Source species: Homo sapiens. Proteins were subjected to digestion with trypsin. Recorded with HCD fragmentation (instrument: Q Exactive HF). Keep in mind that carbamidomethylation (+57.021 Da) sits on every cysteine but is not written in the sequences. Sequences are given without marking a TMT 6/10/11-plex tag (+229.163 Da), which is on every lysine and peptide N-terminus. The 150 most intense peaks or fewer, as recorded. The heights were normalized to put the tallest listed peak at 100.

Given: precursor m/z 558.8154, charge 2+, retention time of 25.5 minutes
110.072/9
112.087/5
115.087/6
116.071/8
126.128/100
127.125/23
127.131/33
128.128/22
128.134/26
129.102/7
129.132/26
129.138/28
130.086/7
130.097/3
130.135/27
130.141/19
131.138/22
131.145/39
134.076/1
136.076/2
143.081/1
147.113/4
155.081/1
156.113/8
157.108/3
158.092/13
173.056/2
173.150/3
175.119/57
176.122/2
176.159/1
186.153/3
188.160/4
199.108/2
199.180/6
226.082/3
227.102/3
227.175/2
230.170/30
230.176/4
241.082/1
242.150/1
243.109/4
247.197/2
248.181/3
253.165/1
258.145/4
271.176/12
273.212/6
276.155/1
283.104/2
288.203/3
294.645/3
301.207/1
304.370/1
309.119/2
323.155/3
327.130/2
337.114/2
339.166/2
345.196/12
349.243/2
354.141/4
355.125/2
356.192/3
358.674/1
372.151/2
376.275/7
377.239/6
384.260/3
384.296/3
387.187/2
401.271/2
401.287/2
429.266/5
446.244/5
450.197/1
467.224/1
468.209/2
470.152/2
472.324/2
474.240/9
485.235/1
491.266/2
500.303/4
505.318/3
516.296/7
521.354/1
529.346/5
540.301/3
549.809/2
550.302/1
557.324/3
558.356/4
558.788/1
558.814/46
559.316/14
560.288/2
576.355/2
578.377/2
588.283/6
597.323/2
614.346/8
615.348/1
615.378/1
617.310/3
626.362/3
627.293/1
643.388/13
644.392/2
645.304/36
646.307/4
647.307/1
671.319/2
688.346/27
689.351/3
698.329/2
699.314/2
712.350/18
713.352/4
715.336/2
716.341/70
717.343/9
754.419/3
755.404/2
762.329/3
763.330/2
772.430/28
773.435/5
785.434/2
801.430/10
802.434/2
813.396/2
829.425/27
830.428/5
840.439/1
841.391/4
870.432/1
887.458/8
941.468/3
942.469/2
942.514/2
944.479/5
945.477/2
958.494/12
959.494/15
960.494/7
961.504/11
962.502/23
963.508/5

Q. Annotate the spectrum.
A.
112.087  Imm-R-NH3
126.128  tag reporter
127.125  tag reporter
127.131  tag reporter
128.128  tag reporter
128.134  tag reporter
129.132  tag reporter
129.138  tag reporter
130.135  tag reporter
130.141  tag reporter
131.138  tag reporter
131.145  tag reporter
157.108  y1-H2O
158.092  y1-NH3
175.119  y1
176.122  y1 M+1
199.180  int. LI-CO
227.175  int. LI
230.170  cleaved tag
242.150  int. GAL
243.109  int. NGA
271.176  y2-NH3
288.203  y2
345.196  b1
356.192  int. NGAL
372.151  int. ENGA
384.260  y3-NH3
401.287  y3
446.244  a2
472.324  y4
474.240  b2
529.346  y5
549.809  p-H2O++
550.302  p-NH3++
558.814  p++
559.316  p++ M+1
588.283  b3
617.310  a4
626.362  y6-NH3
627.293  b4-H2O
643.388  y6
644.392  y6 M+1
645.304  b4
646.307  b4 M+1
647.307  b4 M+2
688.346  a5
689.351  a5 M+1
698.329  b5-H2O
699.314  b5-NH3
716.341  b5
717.343  b5 M+1
754.419  y7-H2O
755.404  y7-NH3
772.430  y7
773.435  y7 M+1
801.430  a6
802.434  a6 M+1
829.425  b6
830.428  b6 M+1
942.514  b7

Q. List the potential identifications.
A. DENGALIR - secure

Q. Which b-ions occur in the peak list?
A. b1, b2, b3, b4, b5, b6 and b7.

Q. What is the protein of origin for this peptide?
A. Protein phosphatase 1 regulatory subunit 12A (PPP1R12A, O14974), residues 1016 to 1023 (shared; other genes: 1).

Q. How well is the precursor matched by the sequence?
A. With a calculated m/z of 558.8142, the error comes to +2.2 ppm.

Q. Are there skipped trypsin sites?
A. There are none.